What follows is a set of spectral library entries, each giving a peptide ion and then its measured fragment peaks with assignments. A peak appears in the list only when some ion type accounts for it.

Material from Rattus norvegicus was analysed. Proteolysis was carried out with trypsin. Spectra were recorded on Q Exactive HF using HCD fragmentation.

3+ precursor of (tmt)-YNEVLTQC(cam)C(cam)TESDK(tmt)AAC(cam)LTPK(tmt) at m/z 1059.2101
[230.170,41] <intact tag>; [365.239,6] <a1>; [376.275,8] <y1>; [393.233,17] <b1>; [473.329,100] <y2>; [507.277,8] <b2>; [574.378,21] <y3>; [608.324,4] <a3>
[636.320,27] <b3>; [673.916,77] <y8++>; [687.460,10] <y4>; [731.426,4] <y9++>; [735.388,31] <b4>; [774.948,17] <y10++>; [839.467,5] <y11++>; [847.494,16] <y5>
[848.476,31] <b5>; [889.984,4] <y12++>; [918.530,14] <y6>; [949.519,12] <b6>; [969.999,5] <y13++>; [989.567,11] <y7>; [1050.030,12] <y14++>; [1053.203,25] <p-H2O+++>
[1077.578,8] <b7>; [1094.027,14] <b14++>; [1114.051,8] <y15++>; [1129.550,15] <b15++>; [1164.586,22] <y16++>; [1165.071,34] <b16++>; [1221.123,17] <y17++>; [1237.603,4] <b8>
[1245.088,11] <b17++>; [1270.654,9] <y18++>; [1301.626,12] <b18++>; [1335.159,4] <y19++>; [1343.127,6] <b19-H2O++>; [1346.820,4] <y8>; [1352.140,25] <b19++>; [1392.192,6] <y20++>
[1627.734,6] <b11>; [1829.804,16] <b13>
ID confidence: 0.99